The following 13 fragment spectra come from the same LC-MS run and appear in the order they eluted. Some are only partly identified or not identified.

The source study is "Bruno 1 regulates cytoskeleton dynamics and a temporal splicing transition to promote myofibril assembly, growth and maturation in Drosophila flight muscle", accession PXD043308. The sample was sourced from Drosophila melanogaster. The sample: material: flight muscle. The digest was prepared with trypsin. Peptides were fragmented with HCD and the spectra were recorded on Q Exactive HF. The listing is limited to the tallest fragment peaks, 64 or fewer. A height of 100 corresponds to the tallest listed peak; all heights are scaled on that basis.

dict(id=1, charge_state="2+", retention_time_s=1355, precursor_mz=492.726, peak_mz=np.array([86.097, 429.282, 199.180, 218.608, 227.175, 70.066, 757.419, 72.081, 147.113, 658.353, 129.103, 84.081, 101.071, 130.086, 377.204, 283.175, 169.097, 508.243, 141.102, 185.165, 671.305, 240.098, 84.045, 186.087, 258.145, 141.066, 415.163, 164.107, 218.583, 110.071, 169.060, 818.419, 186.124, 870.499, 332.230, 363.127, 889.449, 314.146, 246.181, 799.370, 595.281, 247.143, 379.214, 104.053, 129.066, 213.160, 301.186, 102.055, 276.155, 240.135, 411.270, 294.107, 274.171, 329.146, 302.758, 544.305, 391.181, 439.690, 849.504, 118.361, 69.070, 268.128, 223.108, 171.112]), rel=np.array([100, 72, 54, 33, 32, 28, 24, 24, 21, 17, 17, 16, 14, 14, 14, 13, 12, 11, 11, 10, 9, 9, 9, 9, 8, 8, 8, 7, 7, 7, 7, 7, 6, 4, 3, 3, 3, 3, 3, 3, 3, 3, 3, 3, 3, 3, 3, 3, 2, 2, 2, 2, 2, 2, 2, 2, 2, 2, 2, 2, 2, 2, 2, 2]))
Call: ANQYMTEK
Match confidence: 90%
Bonds covered: 6 of 7
Source protein: Endophilin-A (EndoA, Q8T390)
Order not fixed by the main ion series: A1-N2
Ion assignments:
| m/z | ion |
|---|---|
| 147.113 | y1 |
| 129.103 | y1-H2O |
| 84.081 | immonium K-NH3 |
| 101.071 | immonium Q |
| 130.086 | y1-NH3 |
| 377.204 | y3 |
| 508.243 | y4 |
| 671.305 | y5 |
| 84.045 | immonium E-H2O |
| 186.087 | b2 |
| 258.145 | y2-H2O |
| 169.060 | b2-NH3 |
| 314.146 | b3 |
| 799.370 | y6 |
| 104.053 | immonium M |
| 102.055 | immonium E |
| 276.155 | y2 |
| 391.181 | y6-H2O^2 |

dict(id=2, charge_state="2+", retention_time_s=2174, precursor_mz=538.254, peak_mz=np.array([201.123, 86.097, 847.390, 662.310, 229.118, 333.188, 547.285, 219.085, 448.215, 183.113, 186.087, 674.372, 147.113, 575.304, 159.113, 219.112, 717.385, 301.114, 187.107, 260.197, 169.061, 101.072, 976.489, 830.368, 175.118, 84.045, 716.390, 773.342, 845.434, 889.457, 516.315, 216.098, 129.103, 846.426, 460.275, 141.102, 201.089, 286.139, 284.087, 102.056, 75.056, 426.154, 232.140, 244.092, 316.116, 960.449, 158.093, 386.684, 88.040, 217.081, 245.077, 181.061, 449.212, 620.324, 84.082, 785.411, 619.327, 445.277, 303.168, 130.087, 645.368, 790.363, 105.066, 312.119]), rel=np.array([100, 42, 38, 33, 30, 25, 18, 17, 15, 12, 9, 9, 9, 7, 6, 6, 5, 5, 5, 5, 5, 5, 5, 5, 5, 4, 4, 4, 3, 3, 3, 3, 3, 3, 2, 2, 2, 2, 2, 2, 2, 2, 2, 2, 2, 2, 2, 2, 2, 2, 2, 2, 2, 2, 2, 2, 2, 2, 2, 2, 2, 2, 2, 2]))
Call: DLGQDVDTGR
Match confidence: 99%
Bonds covered: 8 of 9
Source protein: Fat-body protein 1 (Fbp1, Q04691)
Order not fixed by the main ion series: D1-L2
Ion assignments:
| m/z | ion |
|---|---|
| 201.123 | a2 |
| 86.097 | immonium L/I |
| 847.390 | y8 |
| 662.310 | y6 |
| 229.118 | b2 |
| 333.188 | y3 |
| 547.285 | y5 |
| 448.215 | y4 |
| 186.087 | int GQ |
| 301.114 | int GQD |
| 101.072 | immonium Q |
| 830.368 | y8-NH3 |
| 175.118 | y1 |
| 84.045 | immonium Q-NH3 |
| 773.342 | y7-NH3 |
| 216.098 | int QD-CO |
| 286.139 | b3 |
| 232.140 | y2 |
| 244.092 | int QD |
| 158.093 | y1-NH3 |
| 386.684 | y7-H2O^2 |
| 88.040 | a1 |
| 217.081 | int DT |
| 790.363 | y7 |
Likely co-fragmented peptide: VSSQVDAEIK [z=2] - y1 147.113, b2 187.107, y2 260.197, y4 460.275, y5 575.304, y6 674.372, y8 889.457, y9 976.489

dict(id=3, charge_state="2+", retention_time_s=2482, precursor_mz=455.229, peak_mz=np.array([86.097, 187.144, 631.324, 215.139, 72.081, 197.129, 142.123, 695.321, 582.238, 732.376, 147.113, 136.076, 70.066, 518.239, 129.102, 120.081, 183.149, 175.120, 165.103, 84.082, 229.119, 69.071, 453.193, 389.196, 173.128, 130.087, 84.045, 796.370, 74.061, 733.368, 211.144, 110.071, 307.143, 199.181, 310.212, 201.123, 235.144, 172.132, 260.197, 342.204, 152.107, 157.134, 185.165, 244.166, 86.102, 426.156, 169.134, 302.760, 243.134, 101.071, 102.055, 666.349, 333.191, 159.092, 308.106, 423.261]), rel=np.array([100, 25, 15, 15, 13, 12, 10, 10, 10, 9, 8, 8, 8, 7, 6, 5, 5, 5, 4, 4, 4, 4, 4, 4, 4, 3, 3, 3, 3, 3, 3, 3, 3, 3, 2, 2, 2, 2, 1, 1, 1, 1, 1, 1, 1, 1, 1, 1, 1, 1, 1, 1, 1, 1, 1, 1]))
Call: ITLEM[Oxidation]MR
Match confidence: 55%
Close rivals: ITLEMM[Oxidation]R - 45%
Source protein: Proline dehydrogenase 1, mitochondrial (slgA, Q04499)
Ion assignments under the best match:
| m/z | ion |
|---|---|
| 86.097 | immonium L/I |
| 187.144 | a2 |
| 631.324 | y5-CH4SO |
| 215.139 | b2 |
| 197.129 | b2-H2O |
| 695.321 | y5 |
| 582.238 | y4 |
| 732.376 | y6-CH4SO |
| 518.239 | y4-CH4SO |
| 175.120 | y1 |
| 453.193 | y3 |
| 389.196 | y3-CH4SO |
| 84.045 | immonium E-H2O |
| 796.370 | y6 |
| 74.061 | immonium T |
| 310.212 | b3-H2O |
| 243.134 | int LE |
| 102.055 | immonium E |

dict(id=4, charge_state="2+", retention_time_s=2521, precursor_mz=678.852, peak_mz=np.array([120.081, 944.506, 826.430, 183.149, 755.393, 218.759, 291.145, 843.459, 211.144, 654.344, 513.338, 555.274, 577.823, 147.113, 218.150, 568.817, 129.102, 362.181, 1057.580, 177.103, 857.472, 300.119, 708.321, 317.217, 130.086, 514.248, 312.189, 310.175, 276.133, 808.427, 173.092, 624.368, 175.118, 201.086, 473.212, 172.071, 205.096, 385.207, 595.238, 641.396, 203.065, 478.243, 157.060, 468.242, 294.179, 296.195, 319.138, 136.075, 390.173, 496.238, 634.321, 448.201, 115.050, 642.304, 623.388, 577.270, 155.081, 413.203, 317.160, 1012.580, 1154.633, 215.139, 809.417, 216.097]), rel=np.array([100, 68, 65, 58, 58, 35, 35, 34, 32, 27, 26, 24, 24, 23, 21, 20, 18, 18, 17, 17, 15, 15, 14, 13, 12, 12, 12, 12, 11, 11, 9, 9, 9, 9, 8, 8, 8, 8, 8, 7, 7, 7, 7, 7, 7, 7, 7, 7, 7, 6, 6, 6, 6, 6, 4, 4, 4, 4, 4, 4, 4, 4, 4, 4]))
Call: SDPLTSDQPVVAK
Match confidence: 99%
Bonds covered: 9 of 12
Source protein: Bent, isoform F (bt, D1YSG0)
Order not fixed by the main ion series: S1-D2, S6-D7, P9-V10
Ion assignments:
| m/z | ion |
|---|---|
| 944.506 | y9 |
| 826.430 | y8-NH3 |
| 843.459 | y8 |
| 513.338 | y5 |
| 577.823 | y11^2 |
| 147.113 | y1 |
| 218.150 | y2 |
| 568.817 | y11-H2O^2 |
| 129.102 | y1-H2O |
| 1057.580 | y10 |
| 300.119 | b3 |
| 317.217 | y3 |
| 130.086 | y1-NH3 |
| 514.248 | b5 |
| 312.189 | int PLT |
| 624.368 | y6-NH3 |
| 385.207 | a4 |
| 641.396 | y6 |
| 203.065 | b2 |
| 294.179 | int PLT-H2O |
| 296.195 | int PVV |
| 496.238 | b5-H2O |
| 642.304 | int PLTSDQ |
| 413.203 | b4 |
| 1154.633 | y11 |

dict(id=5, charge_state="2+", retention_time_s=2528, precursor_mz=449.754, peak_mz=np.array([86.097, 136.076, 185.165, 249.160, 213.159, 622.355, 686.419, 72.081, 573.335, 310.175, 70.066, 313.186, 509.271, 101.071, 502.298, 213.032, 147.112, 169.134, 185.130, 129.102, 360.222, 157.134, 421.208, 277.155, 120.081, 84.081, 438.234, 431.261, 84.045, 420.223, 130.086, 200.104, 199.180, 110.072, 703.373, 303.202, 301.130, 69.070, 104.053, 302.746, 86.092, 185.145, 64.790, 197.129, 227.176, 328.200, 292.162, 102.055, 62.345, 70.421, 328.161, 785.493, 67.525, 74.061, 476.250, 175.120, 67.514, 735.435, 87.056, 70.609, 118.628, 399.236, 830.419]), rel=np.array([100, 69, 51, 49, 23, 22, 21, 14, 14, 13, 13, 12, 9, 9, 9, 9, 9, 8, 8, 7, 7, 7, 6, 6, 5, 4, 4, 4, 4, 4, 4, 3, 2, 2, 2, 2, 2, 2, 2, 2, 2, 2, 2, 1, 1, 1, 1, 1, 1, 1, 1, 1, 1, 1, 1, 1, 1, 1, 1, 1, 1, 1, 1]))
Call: YILAQYK
Match confidence: 99%
Bonds covered: 6 of 6
Order not fixed by the main ion series: none
Ion assignments:
| m/z | ion |
|---|---|
| 86.097 | immonium L/I |
| 136.076 | immonium Y |
| 249.160 | a2 |
| 622.355 | y5 |
| 310.175 | y2 |
| 313.186 | int LAQ |
| 509.271 | y4 |
| 101.071 | immonium Q |
| 147.112 | y1 |
| 185.130 | int LA |
| 129.102 | y1-H2O |
| 157.134 | int LA-CO |
| 421.208 | y3-NH3 |
| 277.155 | b2 |
| 84.081 | immonium K-NH3 |
| 438.234 | y3 |
| 84.045 | immonium Q-NH3 |
| 420.223 | y3-H2O |
| 130.086 | y1-NH3 |
| 200.104 | int AQ |
| 199.180 | int IL-CO |
| 227.176 | int IL |
| 476.250 | int LAQY |
| 735.435 | y6 |
Likely co-fragmented peptide: IVLAAAGGVK [z=2] - b2 213.159, y3 303.202, y4 360.222, y5 431.261, y6 502.298, y7 573.335, y8 686.419

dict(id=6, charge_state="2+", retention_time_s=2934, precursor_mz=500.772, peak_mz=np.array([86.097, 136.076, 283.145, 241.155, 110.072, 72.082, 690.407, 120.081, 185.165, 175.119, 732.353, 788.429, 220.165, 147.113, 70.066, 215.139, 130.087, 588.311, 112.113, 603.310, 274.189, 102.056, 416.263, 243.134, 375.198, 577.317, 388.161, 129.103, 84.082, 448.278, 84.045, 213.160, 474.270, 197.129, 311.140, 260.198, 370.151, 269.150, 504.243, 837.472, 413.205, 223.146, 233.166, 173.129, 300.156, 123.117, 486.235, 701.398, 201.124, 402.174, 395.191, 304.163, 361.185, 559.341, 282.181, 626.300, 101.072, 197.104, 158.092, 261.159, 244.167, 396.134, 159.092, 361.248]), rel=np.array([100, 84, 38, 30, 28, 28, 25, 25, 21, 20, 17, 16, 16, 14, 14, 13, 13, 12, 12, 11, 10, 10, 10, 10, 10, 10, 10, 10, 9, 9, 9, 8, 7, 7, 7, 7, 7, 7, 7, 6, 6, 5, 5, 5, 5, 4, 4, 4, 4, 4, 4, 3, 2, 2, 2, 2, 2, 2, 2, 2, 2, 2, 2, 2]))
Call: YFLESTIK
Match confidence: 99%
Bonds covered: 7 of 7
Source protein: Large ribosomal subunit protein mL66 (mRpS18A, Q8IGA1)
Order not fixed by the main ion series: none
Ion assignments:
| m/z | ion |
|---|---|
| 86.097 | immonium L/I |
| 136.076 | immonium Y |
| 283.145 | a2 |
| 690.407 | y6 |
| 120.081 | immonium F |
| 147.113 | y1 |
| 215.139 | int TI |
| 130.087 | y1-NH3 |
| 102.056 | immonium E |
| 243.134 | int LE |
| 577.317 | y5 |
| 129.103 | y1-H2O |
| 84.082 | immonium K-NH3 |
| 448.278 | y4 |
| 84.045 | immonium E-H2O |
| 197.129 | int TI-H2O |
| 311.140 | b2 |
| 260.198 | y2 |
| 837.472 | y7 |
| 233.166 | int FL-CO |
| 261.159 | int FL |
| 361.248 | y3 |

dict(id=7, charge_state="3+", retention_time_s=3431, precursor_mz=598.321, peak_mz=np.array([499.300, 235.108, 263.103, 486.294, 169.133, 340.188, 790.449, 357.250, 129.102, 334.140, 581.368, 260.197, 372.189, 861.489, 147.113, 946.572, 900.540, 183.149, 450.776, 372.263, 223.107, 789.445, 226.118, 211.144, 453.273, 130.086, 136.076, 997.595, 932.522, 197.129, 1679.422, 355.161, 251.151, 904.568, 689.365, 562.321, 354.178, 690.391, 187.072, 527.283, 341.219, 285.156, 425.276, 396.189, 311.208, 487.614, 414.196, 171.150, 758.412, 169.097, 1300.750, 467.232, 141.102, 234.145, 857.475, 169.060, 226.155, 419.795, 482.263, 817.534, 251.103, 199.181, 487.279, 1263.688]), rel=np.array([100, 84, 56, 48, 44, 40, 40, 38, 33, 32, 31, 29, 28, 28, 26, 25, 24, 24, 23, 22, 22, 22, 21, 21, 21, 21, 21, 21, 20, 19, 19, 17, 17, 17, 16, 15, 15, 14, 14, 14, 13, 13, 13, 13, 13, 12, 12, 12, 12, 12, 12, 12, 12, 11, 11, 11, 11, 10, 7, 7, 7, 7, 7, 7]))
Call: EGFPVEETPSHIIPIK
Match confidence: 90%
Bonds covered: 7 of 15
Source protein: 5-aminolevulinate synthase (Alas, Q8T4G6)
Order not fixed by the main ion series: E1-G2, P4-V5, E6-T8, P9-I13
Ion assignments:
| m/z | ion |
|---|---|
| 357.250 | y3 |
| 129.102 | y1-H2O |
| 334.140 | b3 |
| 260.197 | y2 |
| 147.113 | y1 |
| 130.086 | y1-NH3 |
| 904.568 | y8 |
| 187.072 | b2 |
| 169.060 | b2-H2O |
| 487.279 | y13^3 |
| 1263.688 | y11 |

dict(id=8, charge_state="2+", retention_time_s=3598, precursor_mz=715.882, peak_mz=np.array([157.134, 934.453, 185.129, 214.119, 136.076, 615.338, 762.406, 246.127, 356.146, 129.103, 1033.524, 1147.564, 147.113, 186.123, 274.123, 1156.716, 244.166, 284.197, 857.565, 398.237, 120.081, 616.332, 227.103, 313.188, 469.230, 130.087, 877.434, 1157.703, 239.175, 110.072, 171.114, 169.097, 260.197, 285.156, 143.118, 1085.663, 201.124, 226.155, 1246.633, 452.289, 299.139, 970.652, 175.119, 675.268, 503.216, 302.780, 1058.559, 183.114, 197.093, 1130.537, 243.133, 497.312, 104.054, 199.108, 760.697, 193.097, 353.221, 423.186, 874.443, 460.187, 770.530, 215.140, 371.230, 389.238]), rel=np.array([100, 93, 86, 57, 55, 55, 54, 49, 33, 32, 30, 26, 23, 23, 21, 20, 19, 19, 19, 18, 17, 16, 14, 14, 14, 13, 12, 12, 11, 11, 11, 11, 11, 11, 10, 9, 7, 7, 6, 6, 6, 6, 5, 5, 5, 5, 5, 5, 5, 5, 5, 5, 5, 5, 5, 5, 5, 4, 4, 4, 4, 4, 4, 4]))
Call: AIVNVGDFPEEIK
Match confidence: 99%
Bonds covered: 10 of 12
Source protein: Vesicle-fusing ATPase 1 (comt, P46461)
Order not fixed by the main ion series: A1-I2, P9-E10
Ion assignments:
| m/z | ion |
|---|---|
| 157.134 | a2 |
| 934.453 | y8 |
| 185.129 | b2 |
| 214.119 | int VN |
| 615.338 | y5 |
| 762.406 | y6 |
| 356.146 | int PEE |
| 129.103 | y1-H2O |
| 1033.524 | y9 |
| 1147.564 | y10 |
| 147.113 | y1 |
| 186.123 | int VN-CO |
| 284.197 | b3 |
| 398.237 | b4 |
| 120.081 | immonium F |
| 227.103 | int PE |
| 313.188 | int VNV |
| 469.230 | int PEEI |
| 130.087 | y1-NH3 |
| 877.434 | y7 |
| 260.197 | y2 |
| 1246.633 | y11 |
| 503.216 | int FPEE |
| 1130.537 | y10-NH3 |
| 243.133 | int EI |
| 497.312 | b5 |
| 199.108 | int PE-CO |
| 215.140 | int EI-CO |
| 371.230 | y3-H2O |
| 389.238 | y3 |

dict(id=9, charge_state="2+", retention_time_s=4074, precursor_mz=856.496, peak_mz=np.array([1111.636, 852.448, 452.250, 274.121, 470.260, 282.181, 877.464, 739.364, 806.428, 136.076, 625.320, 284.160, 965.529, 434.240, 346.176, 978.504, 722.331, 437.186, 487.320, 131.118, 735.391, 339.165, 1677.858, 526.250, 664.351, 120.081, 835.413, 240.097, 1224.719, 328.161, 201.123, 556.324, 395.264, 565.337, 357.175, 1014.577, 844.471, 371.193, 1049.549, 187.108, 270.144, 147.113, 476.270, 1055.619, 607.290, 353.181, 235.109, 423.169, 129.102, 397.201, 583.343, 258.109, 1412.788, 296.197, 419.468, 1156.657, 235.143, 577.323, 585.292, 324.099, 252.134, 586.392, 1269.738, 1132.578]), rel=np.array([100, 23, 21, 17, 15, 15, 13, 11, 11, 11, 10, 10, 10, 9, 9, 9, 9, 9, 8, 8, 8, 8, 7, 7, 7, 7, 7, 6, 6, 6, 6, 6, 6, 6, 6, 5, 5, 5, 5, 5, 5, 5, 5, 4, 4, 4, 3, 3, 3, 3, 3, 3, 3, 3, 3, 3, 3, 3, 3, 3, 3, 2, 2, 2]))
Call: LSVSTIPGIEEVNIIK
Match confidence: 99%
Bonds covered: 9 of 15
Source protein: Transcription factor BTF3 (uncNacbeta, Q9VPR2)
Order not fixed by the main ion series: L1-S2, S4-T5, G8-I9, N13-I15
Ion assignments:
| m/z | ion |
|---|---|
| 1111.636 | y10 |
| 470.260 | b5-H2O |
| 282.181 | b3-H2O |
| 625.320 | int PGIEEV |
| 487.320 | y4 |
| 526.250 | int PGIEE |
| 1224.719 | y11 |
| 201.123 | b2 |
| 556.324 | y10^2 |
| 1014.577 | y9 |
| 844.471 | y7 |
| 147.113 | y1 |
| 129.102 | y1-H2O |
| 583.343 | b6-H2O |
| 1412.788 | y13 |
| 586.392 | y5 |
Likely co-fragmented peptide: LC[Carbamidomethyl]YVALDFEQEM[Oxidation]ATAAASTSLEK [z=3] - b2 274.121, b3 437.186, y4 476.270, b5 607.290, y6 664.351, y7 735.391, y8 806.428, y9 877.464, y10 978.504, y11 1049.549

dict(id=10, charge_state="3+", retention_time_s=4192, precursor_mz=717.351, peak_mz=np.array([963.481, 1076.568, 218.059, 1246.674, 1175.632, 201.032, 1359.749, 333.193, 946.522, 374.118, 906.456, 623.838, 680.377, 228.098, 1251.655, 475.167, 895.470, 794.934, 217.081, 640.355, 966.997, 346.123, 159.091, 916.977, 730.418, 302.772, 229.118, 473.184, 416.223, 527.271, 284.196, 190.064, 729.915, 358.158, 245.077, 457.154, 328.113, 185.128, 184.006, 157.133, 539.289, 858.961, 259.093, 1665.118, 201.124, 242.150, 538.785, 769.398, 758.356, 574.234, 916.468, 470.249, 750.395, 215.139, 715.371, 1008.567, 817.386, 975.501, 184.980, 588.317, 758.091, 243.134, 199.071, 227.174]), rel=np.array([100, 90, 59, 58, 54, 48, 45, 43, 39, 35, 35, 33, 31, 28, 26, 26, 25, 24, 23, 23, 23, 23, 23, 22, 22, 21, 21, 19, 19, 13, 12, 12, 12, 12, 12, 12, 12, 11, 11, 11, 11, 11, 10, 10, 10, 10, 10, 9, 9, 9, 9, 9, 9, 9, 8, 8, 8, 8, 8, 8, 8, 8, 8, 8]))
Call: GC[Carbamidomethyl]TDEEVLAVLGHELGHWK
Match confidence: 99%
Bonds covered: 15 of 18
Source protein: CAAX prenyl protease (ste24a, Q7K172)
Order not fixed by the main ion series: G1-C2, W18-K19
Ion assignments:
| m/z | ion |
|---|---|
| 963.481 | y8 |
| 1076.568 | y9 |
| 218.059 | b2 |
| 1246.674 | y11 |
| 1175.632 | y10 |
| 1359.749 | y12 |
| 333.193 | y2 |
| 374.118 | int DEE |
| 906.456 | y7 |
| 623.838 | y11^2 |
| 680.377 | y12^2 |
| 475.167 | int TDEE |
| 217.081 | int TD |
| 640.355 | y5 |
| 966.997 | y17^2 |
| 346.123 | int TDE |
| 159.091 | immonium W |
| 229.118 | int EV |
| 473.184 | int DEEV |
| 527.271 | y4 |
| 284.196 | int VLA |
| 190.064 | a2 |
| 729.915 | y13^2 |
| 358.158 | int EEV |
| 245.077 | int DE |
| 328.113 | int TDE-H2O |
| 185.128 | int LA |
| 157.133 | int LA-CO |
| 539.289 | y9^2+i |
| 858.961 | y15^2 |
| 259.093 | int EE |
| 201.124 | int EV-CO |
| 538.785 | y9^2 |
| 769.398 | y6 |
| 916.468 | y16^2 |
| 470.249 | y3 |
| 215.139 | int EL-CO |
| 588.317 | y10^2 |
| 243.134 | int EL |
| 199.071 | int TD-H2O |

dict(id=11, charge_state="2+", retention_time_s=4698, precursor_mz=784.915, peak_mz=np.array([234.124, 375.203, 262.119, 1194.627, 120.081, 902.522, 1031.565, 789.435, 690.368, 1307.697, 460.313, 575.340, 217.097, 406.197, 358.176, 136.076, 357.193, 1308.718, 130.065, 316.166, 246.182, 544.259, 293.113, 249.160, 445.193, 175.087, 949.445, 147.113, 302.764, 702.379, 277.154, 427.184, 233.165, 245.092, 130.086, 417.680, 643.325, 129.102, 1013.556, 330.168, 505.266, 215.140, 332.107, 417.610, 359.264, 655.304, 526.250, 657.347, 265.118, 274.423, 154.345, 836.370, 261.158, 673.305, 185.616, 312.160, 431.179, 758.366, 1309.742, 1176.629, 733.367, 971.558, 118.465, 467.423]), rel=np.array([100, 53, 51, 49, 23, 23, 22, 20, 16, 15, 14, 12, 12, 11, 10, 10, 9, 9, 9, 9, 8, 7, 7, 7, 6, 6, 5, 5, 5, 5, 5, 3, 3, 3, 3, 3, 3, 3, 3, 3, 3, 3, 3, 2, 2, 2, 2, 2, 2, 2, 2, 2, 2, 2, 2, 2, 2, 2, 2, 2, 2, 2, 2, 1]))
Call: NFIYELVDDTLVK
Match confidence: 99%
Bonds covered: 11 of 12
Source protein: Large ribosomal subunit protein bL9m (mRpL9, Q9VF89)
Order not fixed by the main ion series: N1-F2
Ion assignments:
| m/z | ion |
|---|---|
| 234.124 | a2 |
| 375.203 | b3 |
| 262.119 | b2 |
| 1194.627 | y10 |
| 120.081 | immonium F |
| 902.522 | y8 |
| 1031.565 | y9 |
| 789.435 | y7 |
| 690.368 | y6 |
| 460.313 | y4 |
| 575.340 | y5 |
| 406.197 | int IYE |
| 358.176 | b3-NH3 |
| 136.076 | immonium Y |
| 357.193 | b3-H2O |
| 246.182 | y2 |
| 293.113 | int YE |
| 249.160 | int IY-CO |
| 445.193 | int DDTL |
| 147.113 | y1 |
| 277.154 | int IY |
| 233.165 | int FI-CO |
| 245.092 | b2-NH3 |
| 130.086 | y1-NH3 |
| 129.102 | y1-H2O |
| 1013.556 | y9-H2O |
| 330.168 | int DTL |
| 505.266 | int YELV |
| 215.140 | int TL |
| 332.107 | int DDT |
| 359.264 | y3 |
| 265.118 | int YE-CO |
| 261.158 | int FI |
| 431.179 | int VDDT |

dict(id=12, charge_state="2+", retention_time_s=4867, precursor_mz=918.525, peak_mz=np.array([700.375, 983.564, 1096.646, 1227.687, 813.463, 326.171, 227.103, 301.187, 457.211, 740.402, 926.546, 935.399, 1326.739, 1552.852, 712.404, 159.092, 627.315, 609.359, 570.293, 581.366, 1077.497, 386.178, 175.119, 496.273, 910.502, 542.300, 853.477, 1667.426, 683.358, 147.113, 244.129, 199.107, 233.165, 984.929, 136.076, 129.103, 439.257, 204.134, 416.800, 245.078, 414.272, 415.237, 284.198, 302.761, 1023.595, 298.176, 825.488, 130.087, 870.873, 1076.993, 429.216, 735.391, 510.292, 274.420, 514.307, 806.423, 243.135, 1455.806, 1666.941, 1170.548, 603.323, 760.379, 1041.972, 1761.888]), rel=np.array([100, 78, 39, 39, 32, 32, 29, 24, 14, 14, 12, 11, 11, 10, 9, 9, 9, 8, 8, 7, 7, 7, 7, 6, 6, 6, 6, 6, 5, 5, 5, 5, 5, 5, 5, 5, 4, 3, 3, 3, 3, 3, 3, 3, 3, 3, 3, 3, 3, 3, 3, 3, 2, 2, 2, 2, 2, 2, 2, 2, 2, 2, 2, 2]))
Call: LGLPEVMLGLLPGGGGTVR
Match confidence: 99%
Bonds covered: 11 of 18
Source protein: Trifunctional enzyme subunit alpha, mitochondrial (Mtpalpha, Q9V397)
Order not fixed by the main ion series: L1-L3, G13-V18
Ion assignments:
| m/z | ion |
|---|---|
| 700.375 | y8 |
| 983.564 | y11 |
| 1096.646 | y12 |
| 1227.687 | y13 |
| 813.463 | y9 |
| 326.171 | int PEV |
| 227.103 | int PE |
| 457.211 | int PEVM |
| 740.402 | b7 |
| 926.546 | y10 |
| 1552.852 | y16 |
| 712.404 | a7 |
| 627.315 | int PEVMLG |
| 609.359 | b6 |
| 570.293 | int PEVML |
| 581.366 | a6 |
| 175.119 | y1 |
| 910.502 | b9 |
| 853.477 | b8 |
| 199.107 | int PE-CO |
| 439.257 | int LPEV |
| 415.237 | y4-NH3 |
| 284.198 | b3 |
| 1023.595 | b10 |
| 825.488 | a8 |
| 510.292 | b5 |
| 1455.806 | y15 |
| 603.323 | y7 |

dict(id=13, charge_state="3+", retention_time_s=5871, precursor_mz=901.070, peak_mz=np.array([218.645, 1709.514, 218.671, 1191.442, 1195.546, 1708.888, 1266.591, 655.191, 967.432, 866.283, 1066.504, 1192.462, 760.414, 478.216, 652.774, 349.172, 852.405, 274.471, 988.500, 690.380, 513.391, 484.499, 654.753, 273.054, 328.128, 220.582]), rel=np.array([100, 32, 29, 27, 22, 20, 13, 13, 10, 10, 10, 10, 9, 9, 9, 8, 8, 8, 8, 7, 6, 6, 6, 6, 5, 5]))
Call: MESC[Carbamidomethyl]M[Oxidation]PNLETILAEVDQFVESDK
Match confidence: 45%
Close rivals: M[Oxidation]ESC[Carbamidomethyl]MPNLETILAEVDQFVESDK - 45%
Source protein: Ryanodine receptor (RyR, Q24498)
Ion assignments under the best match:
| m/z | ion |
|---|---|
| 1191.442 | b10-H2O |
| 1195.546 | y10 |
| 1266.591 | y11 |
| 655.191 | b5 |
| 967.432 | y8 |
| 866.283 | b7 |
| 1066.504 | y9 |
| 478.216 | y4 |
| 349.172 | y3 |
| 852.405 | y7 |